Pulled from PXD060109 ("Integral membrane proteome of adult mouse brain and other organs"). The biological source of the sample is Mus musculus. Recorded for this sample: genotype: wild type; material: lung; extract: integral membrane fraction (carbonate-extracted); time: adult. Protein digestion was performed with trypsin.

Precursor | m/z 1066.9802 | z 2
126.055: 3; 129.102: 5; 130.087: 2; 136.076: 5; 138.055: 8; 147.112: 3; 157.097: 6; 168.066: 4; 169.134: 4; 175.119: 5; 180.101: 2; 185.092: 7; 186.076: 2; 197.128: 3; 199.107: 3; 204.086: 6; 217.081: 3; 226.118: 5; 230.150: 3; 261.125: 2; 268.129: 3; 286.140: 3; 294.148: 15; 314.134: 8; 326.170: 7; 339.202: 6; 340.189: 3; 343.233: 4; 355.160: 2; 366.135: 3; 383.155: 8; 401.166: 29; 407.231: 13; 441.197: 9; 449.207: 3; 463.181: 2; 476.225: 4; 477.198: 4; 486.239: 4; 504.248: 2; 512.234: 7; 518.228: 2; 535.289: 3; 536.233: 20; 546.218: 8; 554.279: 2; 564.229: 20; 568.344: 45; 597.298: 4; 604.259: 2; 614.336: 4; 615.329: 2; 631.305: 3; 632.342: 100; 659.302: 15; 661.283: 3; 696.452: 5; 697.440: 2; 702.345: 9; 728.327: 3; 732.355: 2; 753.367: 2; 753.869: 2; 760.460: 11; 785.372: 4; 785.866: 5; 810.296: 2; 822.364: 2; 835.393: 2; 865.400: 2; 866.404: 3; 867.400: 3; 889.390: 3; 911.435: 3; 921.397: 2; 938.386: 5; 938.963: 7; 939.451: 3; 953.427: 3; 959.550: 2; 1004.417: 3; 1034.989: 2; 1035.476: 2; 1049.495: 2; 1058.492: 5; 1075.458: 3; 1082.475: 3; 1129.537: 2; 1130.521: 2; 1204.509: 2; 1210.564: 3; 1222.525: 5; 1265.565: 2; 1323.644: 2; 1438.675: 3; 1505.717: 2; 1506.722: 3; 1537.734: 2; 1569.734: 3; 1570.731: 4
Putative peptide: SPTDYPVEDAFC[Trioxidation]KPQLM[Oxidation]K
Probability correct: 0.80
Observed mass: 2131.946 Da
Assigned peaks:
m/z 129.10: y1-H2O
m/z 130.09: y1-NH3
m/z 136.08: Y immonium
m/z 147.11: y1
m/z 157.10: a2
m/z 169.13: internal PV-CO
m/z 185.09: b2
m/z 197.13: internal PV
m/z 199.11: internal PT
m/z 217.08: internal TD
m/z 226.12: internal PQ
m/z 230.15: y2-CH4SO
m/z 261.13: internal YP
m/z 268.13: b3-H2O
m/z 286.14: b3
m/z 294.15: y2
m/z 314.13: internal PTD
m/z 326.17: internal PVE
m/z 339.20: internal PQL
m/z 343.23: y3-CH4SO
m/z 383.16: b4-H2O
m/z 401.17: b4
m/z 407.23: y3
m/z 441.20: internal PVED
m/z 463.18: internal EDAF
m/z 477.20: internal PTDY
m/z 486.24: internal PQLM[Oxidation]
m/z 512.23: internal PVEDA
m/z 535.29: y4
m/z 536.23: a5
m/z 546.22: b5-H2O
m/z 564.23: b5
m/z 568.34: y5-CH4SO
m/z 632.34: y5
m/z 659.30: internal PVEDAF
m/z 661.28: b6
m/z 728.33: y12-NH3 2+
m/z 753.37: y13-CH4SO 2+
m/z 753.87: y13-CH4SO 2+ M+1
m/z 785.37: y13 2+
m/z 889.39: b8
m/z 911.44: y7
m/z 1004.42: b9
m/z 1058.49: y8
m/z 1075.46: b10
m/z 1129.54: y9
m/z 1204.51: b11-H2O
m/z 1222.53: b11
m/z 1569.73: y13
m/z 1570.73: y13 M+1